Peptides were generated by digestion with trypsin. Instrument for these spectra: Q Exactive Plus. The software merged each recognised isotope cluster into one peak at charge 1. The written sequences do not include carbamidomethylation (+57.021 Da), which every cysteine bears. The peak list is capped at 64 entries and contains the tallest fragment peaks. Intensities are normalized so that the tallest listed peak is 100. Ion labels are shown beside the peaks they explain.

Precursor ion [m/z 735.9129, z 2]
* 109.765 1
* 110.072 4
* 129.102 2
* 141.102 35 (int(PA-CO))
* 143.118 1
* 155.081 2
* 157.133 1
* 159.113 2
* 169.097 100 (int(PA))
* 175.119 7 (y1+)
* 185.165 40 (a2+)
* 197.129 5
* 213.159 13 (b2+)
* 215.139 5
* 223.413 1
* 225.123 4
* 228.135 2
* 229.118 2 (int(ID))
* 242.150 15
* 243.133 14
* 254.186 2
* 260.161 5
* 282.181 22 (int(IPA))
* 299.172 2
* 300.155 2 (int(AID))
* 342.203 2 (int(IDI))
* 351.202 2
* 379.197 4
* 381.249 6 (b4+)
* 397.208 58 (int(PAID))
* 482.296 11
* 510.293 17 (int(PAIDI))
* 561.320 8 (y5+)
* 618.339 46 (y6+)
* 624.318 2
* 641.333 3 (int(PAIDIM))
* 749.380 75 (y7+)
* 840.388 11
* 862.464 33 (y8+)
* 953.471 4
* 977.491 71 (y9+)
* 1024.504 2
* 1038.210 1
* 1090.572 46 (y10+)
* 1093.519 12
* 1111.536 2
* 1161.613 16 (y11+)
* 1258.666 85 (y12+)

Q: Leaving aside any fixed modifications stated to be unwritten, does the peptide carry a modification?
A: Nope.

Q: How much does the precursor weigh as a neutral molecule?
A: By the relation M = (m/z − 1.00728) × 2, M is 1469.811 Da.

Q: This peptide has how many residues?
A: The peptide has 14 residues.

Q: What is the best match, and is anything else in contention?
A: VIPAIDIMGGMVVR (0.99)

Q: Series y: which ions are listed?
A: y1, y5, y6, y7, y8, y9, y10, y11 and y12.

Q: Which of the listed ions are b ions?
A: b2 and b4.